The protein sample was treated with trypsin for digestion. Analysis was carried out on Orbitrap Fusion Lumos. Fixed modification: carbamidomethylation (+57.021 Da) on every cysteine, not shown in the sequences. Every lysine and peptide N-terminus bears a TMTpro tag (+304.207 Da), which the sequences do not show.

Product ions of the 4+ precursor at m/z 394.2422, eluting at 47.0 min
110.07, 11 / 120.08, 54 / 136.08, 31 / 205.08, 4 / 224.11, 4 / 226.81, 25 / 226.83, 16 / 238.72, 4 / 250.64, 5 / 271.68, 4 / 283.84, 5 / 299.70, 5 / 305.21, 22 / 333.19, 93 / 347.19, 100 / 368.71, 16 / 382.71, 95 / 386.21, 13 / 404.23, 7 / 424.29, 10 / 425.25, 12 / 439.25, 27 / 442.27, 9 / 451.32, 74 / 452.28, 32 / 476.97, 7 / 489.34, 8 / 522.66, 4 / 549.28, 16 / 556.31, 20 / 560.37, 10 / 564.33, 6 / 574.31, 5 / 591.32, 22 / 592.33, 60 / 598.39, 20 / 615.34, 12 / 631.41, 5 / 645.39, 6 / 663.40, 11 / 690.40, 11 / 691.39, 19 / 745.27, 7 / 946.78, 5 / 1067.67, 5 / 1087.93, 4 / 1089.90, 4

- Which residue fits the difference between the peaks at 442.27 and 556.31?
  Taking the difference yields 114.04, in agreement with asparagine (N), residue mass 114.04.

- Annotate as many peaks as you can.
  - b3²⁺, 347.19
- b4²⁺, 382.71
- y1, 451.32
- immonium F, 120.08
- b5²⁺, 439.25
- whole tag, 305.21
- b2, 556.31
- y2, 598.39
- immonium H, 110.07
- b1, 442.27
- y2²⁺, 299.70

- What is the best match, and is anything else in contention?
  HNHALVFK, probability 99%